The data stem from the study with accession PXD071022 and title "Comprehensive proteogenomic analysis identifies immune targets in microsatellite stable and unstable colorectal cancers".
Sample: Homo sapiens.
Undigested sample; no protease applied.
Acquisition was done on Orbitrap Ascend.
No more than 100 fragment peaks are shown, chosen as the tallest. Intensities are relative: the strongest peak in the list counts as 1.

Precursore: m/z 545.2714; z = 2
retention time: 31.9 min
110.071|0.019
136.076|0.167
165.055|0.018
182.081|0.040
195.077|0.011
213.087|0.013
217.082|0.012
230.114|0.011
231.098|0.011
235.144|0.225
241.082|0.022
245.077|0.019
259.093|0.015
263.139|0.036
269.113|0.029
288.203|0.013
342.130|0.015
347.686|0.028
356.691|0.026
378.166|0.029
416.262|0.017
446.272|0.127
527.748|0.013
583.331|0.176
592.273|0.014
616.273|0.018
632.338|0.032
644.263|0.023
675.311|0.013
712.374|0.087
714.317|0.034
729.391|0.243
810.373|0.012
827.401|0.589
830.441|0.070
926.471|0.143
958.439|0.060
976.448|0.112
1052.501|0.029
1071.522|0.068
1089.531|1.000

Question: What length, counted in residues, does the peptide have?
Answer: Peptide length = 9 residues.

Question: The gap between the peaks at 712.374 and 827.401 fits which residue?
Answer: For a gap of 115.027, the match is aspartate (D), with residue mass 115.027.

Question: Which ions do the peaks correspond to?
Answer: y2 288.203, y4 446.272, y5 583.331, y6 712.374, y6²⁺ 356.691, y7 827.401, y8 926.471, b2 263.139, b3 378.166, b5 644.263, b8 958.439, y6-H2O²⁺ 347.686, y7-NH3 810.373, a2 235.144, a5 616.273, parent 1089.531, internal DE-CO 217.082, internal DE 245.077, imm(H) 110.071, imm(Y) 136.076

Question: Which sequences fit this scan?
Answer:
- YVDEHGTRL (confident)

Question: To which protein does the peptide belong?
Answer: Proteasome subunit beta type-8 (PSMB8, P28062), residues 185 to 193.

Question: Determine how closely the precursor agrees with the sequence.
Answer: The mass error is +2.9 ppm, as the calculated m/z is 545.2698.

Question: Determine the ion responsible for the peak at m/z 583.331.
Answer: Assignment for m/z 583.331: y5, i.e. the last 5 residues (HGTRL), charge 1+.

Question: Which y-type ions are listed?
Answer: y2, y4, y5, y6, y7 and y8.